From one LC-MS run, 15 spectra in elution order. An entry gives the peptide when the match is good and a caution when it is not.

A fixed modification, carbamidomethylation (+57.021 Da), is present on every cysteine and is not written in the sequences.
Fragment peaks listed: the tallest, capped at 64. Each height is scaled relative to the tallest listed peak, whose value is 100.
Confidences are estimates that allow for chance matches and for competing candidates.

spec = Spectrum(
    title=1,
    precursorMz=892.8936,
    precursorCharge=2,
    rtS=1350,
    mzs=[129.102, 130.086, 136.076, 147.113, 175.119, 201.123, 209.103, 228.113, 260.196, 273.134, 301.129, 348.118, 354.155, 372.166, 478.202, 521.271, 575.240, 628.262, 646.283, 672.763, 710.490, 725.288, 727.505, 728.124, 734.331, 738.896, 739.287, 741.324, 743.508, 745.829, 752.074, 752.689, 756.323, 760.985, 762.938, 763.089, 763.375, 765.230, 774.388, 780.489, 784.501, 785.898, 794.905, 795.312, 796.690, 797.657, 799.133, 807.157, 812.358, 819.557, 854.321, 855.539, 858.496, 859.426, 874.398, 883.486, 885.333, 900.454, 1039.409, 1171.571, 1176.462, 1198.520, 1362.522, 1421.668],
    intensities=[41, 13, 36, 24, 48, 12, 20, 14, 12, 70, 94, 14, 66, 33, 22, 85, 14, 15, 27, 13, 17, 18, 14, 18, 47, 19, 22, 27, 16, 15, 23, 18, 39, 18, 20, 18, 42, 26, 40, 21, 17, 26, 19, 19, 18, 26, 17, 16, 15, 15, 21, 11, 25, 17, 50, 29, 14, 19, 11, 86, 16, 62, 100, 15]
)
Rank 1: HYAHTDCPGHADYIK
Certainty: 99%
Other candidates: none close
Source protein: Elongation factor Tu (G4V780) | Protein's organism: Schistosoma mansoni | Precursor neutral mass: 1783.773 Da
Peak annotations:
  147.113 y1
  260.196 y2
  900.454 y8
  301.129 b2
  372.166 b3
  885.333 b7
  1039.409 b9
  1176.462 b10
  1362.522 b12
  129.102 y1-H2O
  130.086 y1-NH3
  354.155 b3-H2O
  672.763 b12-H2O(2+)
  273.134 a2
  478.202 internal PGHAD
  136.076 imm(Y)

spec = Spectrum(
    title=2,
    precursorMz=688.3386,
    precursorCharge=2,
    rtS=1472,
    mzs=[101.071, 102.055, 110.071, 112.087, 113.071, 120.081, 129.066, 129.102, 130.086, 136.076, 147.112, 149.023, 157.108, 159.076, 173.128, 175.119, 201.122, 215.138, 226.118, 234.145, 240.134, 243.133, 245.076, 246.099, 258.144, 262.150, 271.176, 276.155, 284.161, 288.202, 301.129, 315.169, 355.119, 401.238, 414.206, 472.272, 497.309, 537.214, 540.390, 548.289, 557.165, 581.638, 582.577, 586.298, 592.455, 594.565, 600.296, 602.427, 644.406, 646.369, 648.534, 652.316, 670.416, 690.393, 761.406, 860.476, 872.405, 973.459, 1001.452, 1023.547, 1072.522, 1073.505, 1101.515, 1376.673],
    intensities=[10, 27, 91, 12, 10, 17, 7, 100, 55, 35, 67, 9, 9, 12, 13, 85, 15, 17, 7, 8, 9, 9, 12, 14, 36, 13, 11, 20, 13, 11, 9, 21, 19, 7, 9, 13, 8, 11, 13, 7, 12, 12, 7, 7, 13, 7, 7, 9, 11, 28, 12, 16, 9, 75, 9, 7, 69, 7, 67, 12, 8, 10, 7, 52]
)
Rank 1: RAGELTEDEVEK
Certainty: 90%
Other candidates: none close
Source protein: Small ribosomal subunit protein uS13 (G4VH28) | Protein's organism: Schistosoma mansoni | Precursor neutral mass: 1374.663 Da
Peak annotations:
  147.112 y1
  276.155 y2
  414.206 b4
  872.405 b8
  1001.452 b9
  129.102 y1-H2O
  130.086 y1-NH3
  258.144 y2-H2O
  1073.505 y9-H2O
  973.459 a9
  102.055 imm(E)
  112.087 imm(R-NH3)

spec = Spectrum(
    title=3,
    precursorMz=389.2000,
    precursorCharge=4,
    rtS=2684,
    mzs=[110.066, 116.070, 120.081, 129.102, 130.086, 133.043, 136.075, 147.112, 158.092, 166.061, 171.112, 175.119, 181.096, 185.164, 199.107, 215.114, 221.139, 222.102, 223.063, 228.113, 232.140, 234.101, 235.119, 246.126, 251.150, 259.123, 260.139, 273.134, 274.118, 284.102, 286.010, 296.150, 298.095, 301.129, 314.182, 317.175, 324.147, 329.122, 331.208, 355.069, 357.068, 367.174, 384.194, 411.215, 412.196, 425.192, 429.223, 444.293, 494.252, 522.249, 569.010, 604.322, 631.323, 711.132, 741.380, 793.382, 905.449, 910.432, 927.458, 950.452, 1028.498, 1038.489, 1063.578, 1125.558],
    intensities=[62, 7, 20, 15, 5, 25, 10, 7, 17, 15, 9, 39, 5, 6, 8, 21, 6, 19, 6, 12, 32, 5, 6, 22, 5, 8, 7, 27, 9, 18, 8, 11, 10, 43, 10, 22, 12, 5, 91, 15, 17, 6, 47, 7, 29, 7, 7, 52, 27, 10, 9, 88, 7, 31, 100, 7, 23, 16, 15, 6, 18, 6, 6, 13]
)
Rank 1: KYHPTWHCIVGR
Certainty: 99%
Other candidates: none close
Source protein: Dynein light chain (DLC, Q94758) | Protein's organism: Schistosoma mansoni | Precursor neutral mass: 1552.771 Da
Peak annotations:
  175.119 y1
  232.140 y2
  331.208 y3
  444.293 y4
  604.322 y5
  741.380 y6
  927.458 y7
  1028.498 y8
  1125.558 y9
  429.223 b3
  215.114 b3(2+)
  950.452 b7
  158.092 y1-NH3
  314.182 y3-NH3
  910.432 y7-NH3
  411.215 b3-H2O
  412.196 b3-NH3
  171.112 internal PT-CO
  181.096 internal PT-H2O
  199.107 internal PT
  235.119 internal HP
  273.134 internal YH-CO
  296.150 internal WH-CO
  298.095 internal HC
  301.129 internal YH
  324.147 internal WH
  425.192 internal TWH
  133.043 imm(C(cam))
  136.075 imm(Y)

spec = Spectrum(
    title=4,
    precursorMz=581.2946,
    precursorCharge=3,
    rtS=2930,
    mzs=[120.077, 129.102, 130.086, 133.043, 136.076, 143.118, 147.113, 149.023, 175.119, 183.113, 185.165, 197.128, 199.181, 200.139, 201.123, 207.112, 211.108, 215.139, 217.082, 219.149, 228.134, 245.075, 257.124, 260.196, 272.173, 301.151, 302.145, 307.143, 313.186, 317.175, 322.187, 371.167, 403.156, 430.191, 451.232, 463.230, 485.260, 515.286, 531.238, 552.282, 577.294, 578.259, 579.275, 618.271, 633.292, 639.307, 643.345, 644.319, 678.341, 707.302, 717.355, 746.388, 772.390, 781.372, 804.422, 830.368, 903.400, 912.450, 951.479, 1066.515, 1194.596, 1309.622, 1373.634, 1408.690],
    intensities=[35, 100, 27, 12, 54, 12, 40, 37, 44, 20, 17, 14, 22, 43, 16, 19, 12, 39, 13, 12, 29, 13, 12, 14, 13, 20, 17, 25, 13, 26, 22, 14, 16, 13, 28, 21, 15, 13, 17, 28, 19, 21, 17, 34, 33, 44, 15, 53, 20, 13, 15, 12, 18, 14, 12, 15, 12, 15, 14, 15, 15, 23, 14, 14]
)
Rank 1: GVIVDKDFSHPQM(+15.99)PR
Certainty: 90%
Other candidates: none close
Source protein: T-complex protein 1 subunit epsilon (G4VF75) | Protein's organism: Schistosoma mansoni | Precursor neutral mass: 1740.862 Da
Peak annotations:
  175.119 y1
  272.173 y2
  644.319 y5
  781.372 y6
  1373.634 y11
  951.479 y8-CH4SO
  1066.515 y9-CH4SO
  1194.596 y10-CH4SO
  1309.622 y11-CH4SO
  1408.690 y12-CH4SO
  129.102 a2

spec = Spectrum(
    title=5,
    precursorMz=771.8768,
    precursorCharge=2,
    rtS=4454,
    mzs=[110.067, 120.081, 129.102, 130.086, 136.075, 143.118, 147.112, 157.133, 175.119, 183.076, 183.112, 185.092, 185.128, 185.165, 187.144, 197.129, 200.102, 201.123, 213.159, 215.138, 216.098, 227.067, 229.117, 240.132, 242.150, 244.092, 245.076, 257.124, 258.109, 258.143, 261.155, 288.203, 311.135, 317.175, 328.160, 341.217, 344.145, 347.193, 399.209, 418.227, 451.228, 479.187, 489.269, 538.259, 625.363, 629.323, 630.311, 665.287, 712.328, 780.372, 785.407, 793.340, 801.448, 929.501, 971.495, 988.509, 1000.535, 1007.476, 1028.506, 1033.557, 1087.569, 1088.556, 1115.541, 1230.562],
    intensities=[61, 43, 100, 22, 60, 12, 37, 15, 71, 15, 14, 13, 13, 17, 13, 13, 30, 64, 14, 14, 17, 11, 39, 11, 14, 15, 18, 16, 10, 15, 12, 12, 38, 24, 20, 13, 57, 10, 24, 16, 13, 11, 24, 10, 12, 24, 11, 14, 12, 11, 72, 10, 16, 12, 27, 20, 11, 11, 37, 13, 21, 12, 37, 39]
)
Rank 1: LAQDSGWGVMVSHR
Certainty: 99%
Other candidates: none close
Precursor neutral mass: 1541.739 Da
Peak annotations:
  175.119 y1
  399.209 y3
  629.323 y5
  785.407 y7
  971.495 y8
  1028.506 y9
  1115.541 y10
  1230.562 y11
  185.128 b2
  157.133 a2

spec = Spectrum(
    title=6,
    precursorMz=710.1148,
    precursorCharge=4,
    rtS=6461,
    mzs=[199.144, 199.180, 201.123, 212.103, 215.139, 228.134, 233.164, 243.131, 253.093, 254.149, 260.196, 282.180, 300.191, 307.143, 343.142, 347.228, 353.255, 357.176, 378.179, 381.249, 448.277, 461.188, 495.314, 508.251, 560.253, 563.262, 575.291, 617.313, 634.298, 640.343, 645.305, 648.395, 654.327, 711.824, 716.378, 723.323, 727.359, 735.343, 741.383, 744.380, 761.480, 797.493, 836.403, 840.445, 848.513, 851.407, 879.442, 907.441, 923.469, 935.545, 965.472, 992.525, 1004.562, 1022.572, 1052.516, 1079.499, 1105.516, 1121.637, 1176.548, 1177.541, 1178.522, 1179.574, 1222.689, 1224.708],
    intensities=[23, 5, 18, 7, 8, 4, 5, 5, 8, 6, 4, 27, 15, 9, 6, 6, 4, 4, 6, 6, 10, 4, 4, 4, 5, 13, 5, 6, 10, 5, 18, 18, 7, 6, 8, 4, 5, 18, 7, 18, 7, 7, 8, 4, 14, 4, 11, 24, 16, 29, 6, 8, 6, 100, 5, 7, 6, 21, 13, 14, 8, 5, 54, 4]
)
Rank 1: ALADHHVYLEGTLLKPNMVTAGQACK
Certainty: 99%
Other candidates: none close
Source protein: Fructose-bisphosphate aldolase (P53442) | Protein's organism: Schistosoma mansoni | Precursor neutral mass: 2836.430 Da
Peak annotations:
  307.143 y2
  378.179 y3
  563.262 y5
  634.298 y6
  735.343 y7
  1079.499 y10
  1176.548 y11
  508.251 b5
  645.305 b6
  744.380 b7
  907.441 b8
  575.291 b10(2+)
  654.327 b12(2+)
  617.313 a6
  879.442 a8
  343.142 internal PNM
  461.188 internal ADHH

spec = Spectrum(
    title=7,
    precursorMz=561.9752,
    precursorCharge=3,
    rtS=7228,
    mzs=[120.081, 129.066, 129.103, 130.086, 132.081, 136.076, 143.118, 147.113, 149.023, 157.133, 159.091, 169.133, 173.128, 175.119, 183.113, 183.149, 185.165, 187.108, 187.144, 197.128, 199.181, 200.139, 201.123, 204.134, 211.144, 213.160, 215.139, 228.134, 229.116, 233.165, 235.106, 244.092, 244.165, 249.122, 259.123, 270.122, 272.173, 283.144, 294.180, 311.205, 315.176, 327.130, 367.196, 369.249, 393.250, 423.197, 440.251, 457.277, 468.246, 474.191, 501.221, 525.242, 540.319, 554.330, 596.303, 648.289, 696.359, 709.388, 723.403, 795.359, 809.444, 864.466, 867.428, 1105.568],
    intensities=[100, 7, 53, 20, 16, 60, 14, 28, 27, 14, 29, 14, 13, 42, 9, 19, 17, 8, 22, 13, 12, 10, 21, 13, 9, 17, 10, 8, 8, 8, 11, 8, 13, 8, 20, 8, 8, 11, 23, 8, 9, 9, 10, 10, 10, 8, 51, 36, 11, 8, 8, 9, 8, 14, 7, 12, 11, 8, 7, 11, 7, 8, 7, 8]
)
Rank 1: KTLNPVFNETFVFK
Certainty: 90%
Other candidates: none close
Precursor neutral mass: 1682.904 Da
Peak annotations:
  147.113 y1
  294.180 y2
  393.250 y3
  197.128 y3(2+)
  540.319 y4
  457.277 b4
  554.330 b5
  129.103 y1-H2O
  130.086 y1-NH3
  867.428 y7-NH3
  440.251 b4-NH3
  120.081 imm(F)

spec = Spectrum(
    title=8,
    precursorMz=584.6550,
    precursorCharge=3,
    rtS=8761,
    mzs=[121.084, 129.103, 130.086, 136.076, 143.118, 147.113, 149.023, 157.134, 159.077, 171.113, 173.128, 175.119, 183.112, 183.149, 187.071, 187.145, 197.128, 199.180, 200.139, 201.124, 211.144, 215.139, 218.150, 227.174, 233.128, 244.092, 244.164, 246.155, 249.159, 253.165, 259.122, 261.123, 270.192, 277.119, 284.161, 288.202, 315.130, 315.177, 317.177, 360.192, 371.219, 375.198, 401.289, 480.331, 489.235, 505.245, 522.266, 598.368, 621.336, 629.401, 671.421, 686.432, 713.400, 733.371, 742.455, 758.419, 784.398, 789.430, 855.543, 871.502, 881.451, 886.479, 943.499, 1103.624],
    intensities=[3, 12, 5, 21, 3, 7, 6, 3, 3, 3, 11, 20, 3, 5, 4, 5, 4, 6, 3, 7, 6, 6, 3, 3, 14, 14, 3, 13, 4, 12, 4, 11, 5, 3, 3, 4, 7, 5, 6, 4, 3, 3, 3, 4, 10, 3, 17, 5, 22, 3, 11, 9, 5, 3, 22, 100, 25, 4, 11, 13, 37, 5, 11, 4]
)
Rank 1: IRPLYDIPYVFEAR
Certainty: 99%
Other candidates: none close
Source protein: Staphylococcal nuclease domain-containing protein (A0A5K4F452) | Protein's organism: Schistosoma mansoni | Precursor neutral mass: 1750.943 Da
Peak annotations:
  175.119 y1
  246.155 y2
  375.198 y3
  522.266 y4
  621.336 y5
  784.398 y6
  881.451 y7
  270.192 b2
  480.331 b4
  758.419 b6
  871.502 b7
  505.245 y4-NH3
  733.371 y12-NH3(2+)
  253.165 b2-NH3
  183.149 internal PL-CO
  211.144 internal PL
  233.128 internal PY-CO
  261.123 internal PY
  277.119 internal FE
  360.192 internal PYV
  489.235 internal PLYD
  136.076 imm(Y)

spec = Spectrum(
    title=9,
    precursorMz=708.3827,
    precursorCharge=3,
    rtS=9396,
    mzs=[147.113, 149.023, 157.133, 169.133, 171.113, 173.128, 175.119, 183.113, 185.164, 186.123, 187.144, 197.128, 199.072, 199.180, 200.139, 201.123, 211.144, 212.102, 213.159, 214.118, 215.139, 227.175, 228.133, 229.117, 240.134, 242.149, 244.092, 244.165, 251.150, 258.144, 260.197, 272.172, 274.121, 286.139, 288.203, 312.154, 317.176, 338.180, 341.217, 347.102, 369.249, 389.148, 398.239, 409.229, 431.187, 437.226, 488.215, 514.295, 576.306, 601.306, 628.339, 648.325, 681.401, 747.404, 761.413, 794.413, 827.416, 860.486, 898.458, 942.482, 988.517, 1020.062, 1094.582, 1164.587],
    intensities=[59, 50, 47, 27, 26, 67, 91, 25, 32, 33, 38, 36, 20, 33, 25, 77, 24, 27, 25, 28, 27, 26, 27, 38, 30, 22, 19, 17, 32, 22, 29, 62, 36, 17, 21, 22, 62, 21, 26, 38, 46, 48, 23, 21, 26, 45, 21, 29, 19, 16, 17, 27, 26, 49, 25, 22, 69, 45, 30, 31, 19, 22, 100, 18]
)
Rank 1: IWHPNISSATGVICLDVLK
Certainty: 90%
Other candidates: none close
Source protein: E2 ubiquitin-conjugating enzyme (A0A3Q0KIF4) | Protein's organism: Schistosoma mansoni | Precursor neutral mass: 2122.126 Da
Peak annotations:
  147.113 y1
  260.197 y2
  747.404 y6
  860.486 y7
  437.226 b3
  648.325 b5
  761.413 b6
  1164.587 b11
  988.517 b9-H2O
  272.172 a2
  409.229 a3

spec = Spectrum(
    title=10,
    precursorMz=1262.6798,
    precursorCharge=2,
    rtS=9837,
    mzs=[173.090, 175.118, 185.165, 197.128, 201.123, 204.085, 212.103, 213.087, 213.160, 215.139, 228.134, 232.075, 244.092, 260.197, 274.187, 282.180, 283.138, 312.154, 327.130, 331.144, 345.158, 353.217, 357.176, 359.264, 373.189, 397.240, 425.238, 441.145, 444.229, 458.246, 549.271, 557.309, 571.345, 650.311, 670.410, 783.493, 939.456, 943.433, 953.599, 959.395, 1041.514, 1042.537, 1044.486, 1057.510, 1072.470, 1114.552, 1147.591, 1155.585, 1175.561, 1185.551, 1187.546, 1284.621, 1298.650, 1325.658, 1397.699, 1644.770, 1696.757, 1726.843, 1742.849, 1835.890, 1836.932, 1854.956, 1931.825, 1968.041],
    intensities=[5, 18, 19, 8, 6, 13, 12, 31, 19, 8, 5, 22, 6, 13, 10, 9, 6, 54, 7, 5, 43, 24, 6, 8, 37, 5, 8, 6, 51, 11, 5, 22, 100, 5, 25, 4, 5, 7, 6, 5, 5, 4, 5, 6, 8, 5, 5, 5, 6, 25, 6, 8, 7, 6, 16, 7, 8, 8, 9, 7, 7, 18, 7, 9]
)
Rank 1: VICAILENYQTEHGIIVPDVLK
Certainty: 90%
Other candidates: none close
Source protein: serine--tRNA ligase (G4VIZ9) | Protein's organism: Schistosoma mansoni | Precursor neutral mass: 2523.345 Da
Peak annotations:
  260.197 y2
  359.264 y3
  571.345 y5
  670.410 y6
  783.493 y7
  953.599 y9
  1968.041 y17
  213.160 b2
  373.189 b3
  444.229 b4
  557.309 b5
  1854.956 b16
  1147.591 y20-H2O(2+)
  1836.932 b16-H2O
  185.165 a2
  197.128 internal VP
  213.087 internal PD
  232.075 internal CA
  244.092 internal EN
  312.154 internal VPD
  345.158 internal ICA
  357.176 internal LEN
  425.238 internal IVPD
  458.246 internal ICAI

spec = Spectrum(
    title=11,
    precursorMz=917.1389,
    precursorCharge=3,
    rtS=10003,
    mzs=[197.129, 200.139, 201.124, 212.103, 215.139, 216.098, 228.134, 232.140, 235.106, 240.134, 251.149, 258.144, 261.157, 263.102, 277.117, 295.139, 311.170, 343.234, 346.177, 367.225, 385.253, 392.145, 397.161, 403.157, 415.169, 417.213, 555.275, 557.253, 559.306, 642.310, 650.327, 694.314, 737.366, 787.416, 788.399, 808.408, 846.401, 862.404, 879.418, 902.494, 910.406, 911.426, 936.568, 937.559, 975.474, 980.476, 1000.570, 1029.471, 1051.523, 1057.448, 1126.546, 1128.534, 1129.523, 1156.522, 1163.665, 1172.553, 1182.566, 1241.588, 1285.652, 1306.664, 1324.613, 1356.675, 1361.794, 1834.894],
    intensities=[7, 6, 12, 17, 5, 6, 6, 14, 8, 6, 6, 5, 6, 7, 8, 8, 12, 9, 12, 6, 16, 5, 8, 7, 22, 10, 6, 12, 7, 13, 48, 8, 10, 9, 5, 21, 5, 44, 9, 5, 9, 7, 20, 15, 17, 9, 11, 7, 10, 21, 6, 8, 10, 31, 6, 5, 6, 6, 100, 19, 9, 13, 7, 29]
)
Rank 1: (+42.01)-MFVHHSEFVPAPNTIGNM(+15.99)ALLPLR
Certainty: 90%
Other candidates: none close
Source protein: Actin-related protein 2/3 complex subunit 3 (G4VSI1) | Protein's organism: Schistosoma mansoni | Precursor neutral mass: 2748.395 Da
Peak annotations:
  385.253 y3
  1000.570 y9
  557.253 b4
  694.314 b5
  1057.448 b8
  1156.522 b9
  1324.613 b11
  1126.546 b20(2+)
  1361.794 y13-CH4SO
  1128.534 a9

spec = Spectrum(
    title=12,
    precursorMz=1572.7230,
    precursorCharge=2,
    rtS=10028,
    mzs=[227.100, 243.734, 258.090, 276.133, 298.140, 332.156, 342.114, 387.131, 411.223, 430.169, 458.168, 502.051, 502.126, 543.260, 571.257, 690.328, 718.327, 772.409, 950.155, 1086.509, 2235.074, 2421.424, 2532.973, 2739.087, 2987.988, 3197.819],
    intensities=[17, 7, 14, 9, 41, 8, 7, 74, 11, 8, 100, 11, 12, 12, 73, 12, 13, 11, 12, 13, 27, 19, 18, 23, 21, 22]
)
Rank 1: CPEALFQPSFLGMESAGVHETTFNSIM(+15.99)K
Certainty: 55%
Other candidates: none close
Precursor neutral mass: 3143.431 Da
Peak annotations:
  1086.509 y9
  258.090 b2
  387.131 b3
  458.168 b4
  571.257 b5
  718.327 b6
  2235.074 y21-CH4SO
  543.260 a5
  690.328 a6
  227.100 internal PE
  276.133 internal FQ
  298.140 internal PEA
  411.223 internal PEAL

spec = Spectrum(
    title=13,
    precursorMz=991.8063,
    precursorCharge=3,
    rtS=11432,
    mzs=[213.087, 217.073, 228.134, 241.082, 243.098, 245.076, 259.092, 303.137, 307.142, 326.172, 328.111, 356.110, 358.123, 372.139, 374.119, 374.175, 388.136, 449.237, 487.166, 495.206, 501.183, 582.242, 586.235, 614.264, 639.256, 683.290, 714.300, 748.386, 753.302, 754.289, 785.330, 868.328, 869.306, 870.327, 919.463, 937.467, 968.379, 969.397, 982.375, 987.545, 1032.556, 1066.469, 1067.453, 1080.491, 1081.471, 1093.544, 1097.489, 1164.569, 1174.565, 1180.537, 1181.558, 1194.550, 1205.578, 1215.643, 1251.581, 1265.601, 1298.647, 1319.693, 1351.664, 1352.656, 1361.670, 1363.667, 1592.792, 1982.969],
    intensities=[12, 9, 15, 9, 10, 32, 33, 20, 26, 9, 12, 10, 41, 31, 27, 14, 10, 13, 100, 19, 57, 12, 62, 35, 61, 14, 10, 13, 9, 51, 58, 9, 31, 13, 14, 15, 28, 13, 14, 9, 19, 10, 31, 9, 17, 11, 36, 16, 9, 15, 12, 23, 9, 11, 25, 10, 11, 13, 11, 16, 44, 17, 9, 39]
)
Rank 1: NM(+15.99)ITGTSQADCAM(+15.99)LIVAAGVGEFEAGISK
Certainty: 60%
Other candidates: DPNQRPECRDLLLDPFVSDVTESDR, 5%
More than one sequence is compatible with the scan.
Precursor neutral mass: 2972.397 Da
Peak annotations (top candidate):
  937.467 y9
  1093.544 y11
  1164.569 y12
  919.463 y9-H2O

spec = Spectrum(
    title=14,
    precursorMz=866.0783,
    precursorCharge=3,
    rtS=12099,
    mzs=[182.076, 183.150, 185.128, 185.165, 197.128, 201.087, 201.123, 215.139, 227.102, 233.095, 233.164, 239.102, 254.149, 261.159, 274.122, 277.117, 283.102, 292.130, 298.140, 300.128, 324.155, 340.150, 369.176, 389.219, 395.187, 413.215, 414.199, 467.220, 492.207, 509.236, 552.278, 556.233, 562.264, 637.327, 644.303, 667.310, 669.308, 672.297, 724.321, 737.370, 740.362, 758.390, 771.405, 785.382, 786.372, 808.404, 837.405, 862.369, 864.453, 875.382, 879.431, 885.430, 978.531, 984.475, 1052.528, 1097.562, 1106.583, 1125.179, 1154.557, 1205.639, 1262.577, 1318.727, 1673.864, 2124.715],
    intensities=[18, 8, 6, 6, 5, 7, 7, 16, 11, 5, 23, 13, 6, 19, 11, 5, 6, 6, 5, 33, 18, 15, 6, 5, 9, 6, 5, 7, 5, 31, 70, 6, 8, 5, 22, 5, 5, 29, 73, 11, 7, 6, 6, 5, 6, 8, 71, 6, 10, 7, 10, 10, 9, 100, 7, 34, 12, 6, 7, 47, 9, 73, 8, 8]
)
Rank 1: LFEYGAFPPEANYLFLGDYVDR
Certainty: 90%
Other candidates: none close
Source protein: Serine/threonine-protein phosphatase (Q3ZFF5) | Protein's organism: Schistosoma mansoni | Precursor neutral mass: 2595.213 Da
Peak annotations:
  389.219 y3
  552.278 y4
  667.310 y5
  724.321 y6
  837.405 y7
  984.475 y8
  1097.562 y9
  261.159 b2
  233.164 a2
  292.130 internal YGA
  298.140 internal PEA
  324.155 internal PPE
  413.215 internal AFPP
  509.236 internal PPEAN
  672.297 internal PPEANY

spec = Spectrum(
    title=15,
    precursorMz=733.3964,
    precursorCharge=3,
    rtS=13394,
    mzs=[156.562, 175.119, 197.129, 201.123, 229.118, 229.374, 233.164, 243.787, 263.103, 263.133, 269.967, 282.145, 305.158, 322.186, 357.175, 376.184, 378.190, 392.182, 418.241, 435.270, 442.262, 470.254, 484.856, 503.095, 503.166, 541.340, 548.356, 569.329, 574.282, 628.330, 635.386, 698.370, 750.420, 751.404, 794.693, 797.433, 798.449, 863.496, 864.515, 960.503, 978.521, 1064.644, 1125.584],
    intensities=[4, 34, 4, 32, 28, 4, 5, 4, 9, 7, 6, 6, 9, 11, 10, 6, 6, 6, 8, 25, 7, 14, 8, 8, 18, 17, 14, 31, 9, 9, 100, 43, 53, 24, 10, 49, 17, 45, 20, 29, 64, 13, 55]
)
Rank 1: VPTTGIVEYLFDLDSIIFR
Certainty: 99%
Other candidates: none close
Source protein: Guanine nucleotide-binding protein subunit alpha (G4V734) | Protein's organism: Schistosoma mansoni | Precursor neutral mass: 2197.167 Da
Peak annotations:
  175.119 y1
  322.186 y2
  435.270 y3
  548.356 y4
  635.386 y5
  750.420 y6
  863.496 y7
  978.521 y8
  1125.584 y9
  197.129 b2
  569.329 b6
  797.433 b8
  960.503 b9
  305.158 y2-NH3
  418.241 y3-NH3
  201.123 internal SI
  229.118 internal VE
  263.103 internal FD
  357.175 internal PTTG
  376.184 internal LFD
  392.182 internal VEY

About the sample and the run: Sampled organism(s): Schistosoma mansoni. Sample conditions: material: male posterior third (back end); time: adult, 45 days after mouse infection; sex: male. Enzyme used for proteolysis: trypsin.